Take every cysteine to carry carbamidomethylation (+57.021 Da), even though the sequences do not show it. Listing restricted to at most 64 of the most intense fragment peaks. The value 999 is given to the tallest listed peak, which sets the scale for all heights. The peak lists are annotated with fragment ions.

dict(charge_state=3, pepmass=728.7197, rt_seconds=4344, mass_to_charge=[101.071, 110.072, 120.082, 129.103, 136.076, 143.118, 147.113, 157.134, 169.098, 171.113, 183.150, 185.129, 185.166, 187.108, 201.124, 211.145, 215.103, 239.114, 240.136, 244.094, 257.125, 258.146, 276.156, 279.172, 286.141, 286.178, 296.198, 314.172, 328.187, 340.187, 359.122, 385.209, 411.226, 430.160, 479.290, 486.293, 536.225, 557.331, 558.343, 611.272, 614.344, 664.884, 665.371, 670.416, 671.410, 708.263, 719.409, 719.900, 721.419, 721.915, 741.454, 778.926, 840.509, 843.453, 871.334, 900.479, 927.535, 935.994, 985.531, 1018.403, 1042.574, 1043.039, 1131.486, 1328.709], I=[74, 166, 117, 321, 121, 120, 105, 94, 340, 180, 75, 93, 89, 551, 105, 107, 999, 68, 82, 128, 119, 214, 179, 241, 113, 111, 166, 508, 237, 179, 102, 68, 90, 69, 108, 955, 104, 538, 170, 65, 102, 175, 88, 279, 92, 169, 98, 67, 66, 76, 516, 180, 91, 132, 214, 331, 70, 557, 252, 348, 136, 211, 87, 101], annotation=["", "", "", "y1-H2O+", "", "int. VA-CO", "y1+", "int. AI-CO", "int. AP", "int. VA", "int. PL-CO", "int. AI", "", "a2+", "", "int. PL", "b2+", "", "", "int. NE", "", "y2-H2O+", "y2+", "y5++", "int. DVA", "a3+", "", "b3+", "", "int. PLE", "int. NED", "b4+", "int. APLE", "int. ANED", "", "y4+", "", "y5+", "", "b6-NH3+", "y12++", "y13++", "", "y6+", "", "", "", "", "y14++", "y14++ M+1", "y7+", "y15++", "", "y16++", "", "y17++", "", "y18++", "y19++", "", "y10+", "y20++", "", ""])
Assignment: VDVANEDITGKDSVAIAPLEK - 0.99
PTMs: none | Chemical formula: C94H158N24O35 | Theoretical neutral mass: 2183.1321 Da | Intensity explained: 75% | Bond coverage: 16 of 20 | Observed mass: 2183.137 Da | Order taken from the database: G10-K11, D12-V14, P18-L19

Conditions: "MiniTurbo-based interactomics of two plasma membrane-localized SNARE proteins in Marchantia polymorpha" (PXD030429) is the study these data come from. Organism: Marchantia polymorpha. The study sets up miniTurbo-based proximity biotin labelling in the liverwort Marchantia polymorpha, using the plasma membrane SNARE proteins MpSYP12A and MpSYP13B as baits. Streptavidin pulldowns are compared with a Myc co-immunoprecipitation approach to identify candidate interactors of each SNARE. Protease used: trypsin. Instrument and fragmentation method: Q Exactive, HCD.